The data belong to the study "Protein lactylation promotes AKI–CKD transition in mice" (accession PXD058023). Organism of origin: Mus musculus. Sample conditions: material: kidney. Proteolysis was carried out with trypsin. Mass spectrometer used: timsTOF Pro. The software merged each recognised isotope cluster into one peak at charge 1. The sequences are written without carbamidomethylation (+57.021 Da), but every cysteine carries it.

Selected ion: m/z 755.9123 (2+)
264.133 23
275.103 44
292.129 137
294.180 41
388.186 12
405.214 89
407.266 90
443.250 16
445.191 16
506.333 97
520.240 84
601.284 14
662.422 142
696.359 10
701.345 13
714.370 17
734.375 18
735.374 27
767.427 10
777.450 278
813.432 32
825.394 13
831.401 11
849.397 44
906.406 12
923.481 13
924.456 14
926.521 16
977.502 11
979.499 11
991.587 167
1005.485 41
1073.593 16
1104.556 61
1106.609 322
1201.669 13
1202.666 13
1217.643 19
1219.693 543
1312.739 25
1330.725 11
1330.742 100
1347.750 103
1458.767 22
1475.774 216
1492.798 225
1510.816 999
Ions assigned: y2 +FK = 294.180; y3 +L = 407.266; y4 +V = 506.333; y6 +GV = 662.422; y7 +D = 777.450; y8 +K(+86.04) = 991.587; y9 +D = 1106.609; y10 +L = 1219.693; y11 +Q = 1347.750; b2 +YQ = 292.129; b3 +L = 405.214; b4 +D = 520.240; b5 +K(+86.04) = 734.375; b6 +D = 849.397; b8 +GV = 1005.485; b9 +V = 1104.556; b10 +L = 1217.643; y10-17 = 1202.666; y11-17 = 1330.725; b2-17 = 275.103; b3-17 = 388.186; a2 = 264.133; parent = 1510.816; int(LDK(+86.04)) = 443.250; int(DK(+86.04)D) = 445.191
Sequences that fit: {"YQLDK(+86.04)DGVVLFK": "90%"}
Modified residues: hydroxyisobutyrylation on K5 | Formula: C71H111N15O21 | Bonds covered: 9 of 11 | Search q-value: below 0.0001 | Protein match: Protein disulfide-isomerase (P4hb, P09103) | Taxon: Mus musculus